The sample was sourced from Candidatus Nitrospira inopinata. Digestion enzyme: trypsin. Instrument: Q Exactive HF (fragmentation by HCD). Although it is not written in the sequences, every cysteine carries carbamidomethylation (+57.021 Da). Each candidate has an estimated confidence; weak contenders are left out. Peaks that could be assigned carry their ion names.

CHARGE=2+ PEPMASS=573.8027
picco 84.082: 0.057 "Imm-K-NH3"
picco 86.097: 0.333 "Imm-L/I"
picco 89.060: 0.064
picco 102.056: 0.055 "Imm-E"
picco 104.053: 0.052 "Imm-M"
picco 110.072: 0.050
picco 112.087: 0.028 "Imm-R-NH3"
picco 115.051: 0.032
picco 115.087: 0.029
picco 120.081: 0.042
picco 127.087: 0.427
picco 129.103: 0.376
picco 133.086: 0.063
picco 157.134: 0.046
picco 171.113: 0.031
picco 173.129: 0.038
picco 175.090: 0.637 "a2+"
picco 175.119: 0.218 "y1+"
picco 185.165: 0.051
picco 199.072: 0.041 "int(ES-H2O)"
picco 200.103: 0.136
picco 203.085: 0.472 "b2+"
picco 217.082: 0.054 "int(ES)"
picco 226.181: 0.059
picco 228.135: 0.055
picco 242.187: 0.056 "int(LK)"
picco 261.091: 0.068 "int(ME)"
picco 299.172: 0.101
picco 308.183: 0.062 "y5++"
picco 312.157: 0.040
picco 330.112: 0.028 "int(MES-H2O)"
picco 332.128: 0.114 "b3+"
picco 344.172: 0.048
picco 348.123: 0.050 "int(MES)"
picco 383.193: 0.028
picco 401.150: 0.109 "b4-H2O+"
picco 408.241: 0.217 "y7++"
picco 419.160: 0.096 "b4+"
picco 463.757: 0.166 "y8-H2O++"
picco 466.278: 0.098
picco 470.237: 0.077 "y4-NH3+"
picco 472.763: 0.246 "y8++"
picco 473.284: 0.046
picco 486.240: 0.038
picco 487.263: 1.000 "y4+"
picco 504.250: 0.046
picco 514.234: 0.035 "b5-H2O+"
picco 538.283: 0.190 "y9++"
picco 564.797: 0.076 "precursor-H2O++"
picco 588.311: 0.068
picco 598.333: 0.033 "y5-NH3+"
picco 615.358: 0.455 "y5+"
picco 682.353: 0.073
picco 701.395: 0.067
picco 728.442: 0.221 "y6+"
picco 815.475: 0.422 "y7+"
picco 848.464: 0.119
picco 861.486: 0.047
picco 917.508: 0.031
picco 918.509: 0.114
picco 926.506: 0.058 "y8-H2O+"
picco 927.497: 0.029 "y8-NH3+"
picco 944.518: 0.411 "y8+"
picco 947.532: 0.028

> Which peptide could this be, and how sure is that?
1. AMESLKPNTR [secure, 99%]

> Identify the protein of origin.
Cytochrome c-554 (cycA, A0A0S4KP21), residues 53 to 62.

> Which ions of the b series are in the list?
b2, b3 and b4.

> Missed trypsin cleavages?
Zero missed sites.